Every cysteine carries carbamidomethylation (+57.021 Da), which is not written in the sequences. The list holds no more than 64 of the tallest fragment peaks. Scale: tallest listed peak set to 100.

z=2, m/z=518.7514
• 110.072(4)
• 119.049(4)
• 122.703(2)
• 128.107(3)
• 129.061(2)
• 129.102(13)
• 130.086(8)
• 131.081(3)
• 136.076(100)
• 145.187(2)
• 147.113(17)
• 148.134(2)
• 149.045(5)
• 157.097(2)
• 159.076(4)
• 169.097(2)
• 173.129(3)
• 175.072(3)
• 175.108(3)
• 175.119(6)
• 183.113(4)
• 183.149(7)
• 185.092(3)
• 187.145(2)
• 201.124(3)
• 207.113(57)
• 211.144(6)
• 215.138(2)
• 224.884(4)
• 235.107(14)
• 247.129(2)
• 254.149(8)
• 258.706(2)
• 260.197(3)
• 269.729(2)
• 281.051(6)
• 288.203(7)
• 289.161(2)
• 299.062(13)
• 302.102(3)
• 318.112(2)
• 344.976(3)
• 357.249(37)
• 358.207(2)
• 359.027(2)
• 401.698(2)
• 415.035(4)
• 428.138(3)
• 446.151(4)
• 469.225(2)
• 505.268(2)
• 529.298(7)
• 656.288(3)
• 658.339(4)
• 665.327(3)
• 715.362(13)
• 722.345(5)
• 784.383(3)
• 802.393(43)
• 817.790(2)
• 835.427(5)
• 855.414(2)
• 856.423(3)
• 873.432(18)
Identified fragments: 129.102 [y1-H2O]; 130.086 [y1-NH3]; 131.081 [int(AS-CO)]; 136.076 [immonium Y]; 147.113 [y1]; 159.076 [int(AS)]; 183.149 [int(PI-CO)]; 207.113 [a2]; 211.144 [int(PI)]; 235.107 [b2]; 260.197 [y2]; 357.249 [y3]; 401.698 [y8(2+)]; 529.298 [y5]; 658.339 [y6]; 715.362 [y7]; 784.383 [y8-H2O]; 802.393 [y8]; 855.414 [y9-H2O]; 873.432 [y9]
Shortlist:
1. YASGEGDPIK: 99%
Mods: none | Formula: C45H69N11O17 | Monoisotopic mass: 1035.4873 Da | Order taken from the database: G6-D7

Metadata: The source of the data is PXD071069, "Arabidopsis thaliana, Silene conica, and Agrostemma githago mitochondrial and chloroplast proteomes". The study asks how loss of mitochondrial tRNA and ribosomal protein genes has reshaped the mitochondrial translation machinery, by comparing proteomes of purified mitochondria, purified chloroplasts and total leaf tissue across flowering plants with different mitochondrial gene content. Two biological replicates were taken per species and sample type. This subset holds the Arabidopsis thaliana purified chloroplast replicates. The sample: organism: Arabidopsis thaliana; strain: Col-0; material: purified chloroplasts from rosette leaves; time: about 9 weeks after sowing; medium: potting mix, short day (10 h light); extract: PreOmics iST lysis, S-trap tryptic digest. Digestion protease: trypsin. Acquisition details: instrument Q Exactive HF, fragmentation HCD.